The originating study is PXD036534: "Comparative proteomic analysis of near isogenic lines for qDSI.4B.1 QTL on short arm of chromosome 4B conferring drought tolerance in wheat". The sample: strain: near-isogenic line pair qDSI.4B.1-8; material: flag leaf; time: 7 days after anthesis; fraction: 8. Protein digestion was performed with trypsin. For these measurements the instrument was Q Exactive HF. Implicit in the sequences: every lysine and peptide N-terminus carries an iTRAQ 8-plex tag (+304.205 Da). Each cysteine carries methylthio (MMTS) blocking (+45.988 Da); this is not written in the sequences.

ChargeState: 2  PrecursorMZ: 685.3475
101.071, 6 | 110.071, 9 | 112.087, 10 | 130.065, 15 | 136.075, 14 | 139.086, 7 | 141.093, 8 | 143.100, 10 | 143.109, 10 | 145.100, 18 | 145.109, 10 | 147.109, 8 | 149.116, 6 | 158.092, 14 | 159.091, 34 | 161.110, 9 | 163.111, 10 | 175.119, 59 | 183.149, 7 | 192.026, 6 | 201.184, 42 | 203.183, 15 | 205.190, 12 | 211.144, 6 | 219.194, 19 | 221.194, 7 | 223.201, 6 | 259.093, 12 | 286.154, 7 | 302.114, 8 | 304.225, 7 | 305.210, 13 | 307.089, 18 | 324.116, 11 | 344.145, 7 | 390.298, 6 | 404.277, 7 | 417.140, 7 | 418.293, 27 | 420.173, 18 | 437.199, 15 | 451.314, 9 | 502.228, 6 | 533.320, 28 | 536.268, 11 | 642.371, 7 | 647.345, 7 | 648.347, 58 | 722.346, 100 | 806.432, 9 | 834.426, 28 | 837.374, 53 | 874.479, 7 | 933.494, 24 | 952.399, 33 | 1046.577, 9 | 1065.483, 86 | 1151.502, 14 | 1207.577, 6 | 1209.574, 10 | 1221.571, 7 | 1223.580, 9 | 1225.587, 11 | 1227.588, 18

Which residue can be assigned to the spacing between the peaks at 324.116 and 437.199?
The interval measures 113.083 and matches leucine or isoleucine (L/I), residue mass 113.084.

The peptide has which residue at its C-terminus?
Arginine, symbol R.

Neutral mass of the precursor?
Computed: 1368.680 Da. Method: (m/z − 1.00728) × 2.

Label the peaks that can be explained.
y_1 = 175.119 | y_2 = 324.116 | y_3 = 437.199 | y_4 = 536.268 | y_5 = 722.346 | y_6 = 837.374 | y_7 = 952.399 | b_1 = 418.293 | b_2 = 533.320 | b_3 = 648.347 | b_4 = 834.426 | b_5 = 933.494 | b_6 = 1046.577 | y_1-NH3 = 158.092 | y_2-NH3 = 307.089 | y_3-NH3 = 420.173 | a_1 = 390.298 | a_4 = 806.432 | int. WV = 286.154 | int. DW = 302.114 | int. DDW = 417.140 | imm. R-NH3 = 112.087 | imm. W = 159.091 | tag ion = 305.210

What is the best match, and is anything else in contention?
LDDWVLCR (0.99)

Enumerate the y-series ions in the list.
y1, y2, y3, y4, y5, y6 and y7.

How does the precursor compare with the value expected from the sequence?
That is an error of -2.4 ppm, since the calculated m/z is 685.3491.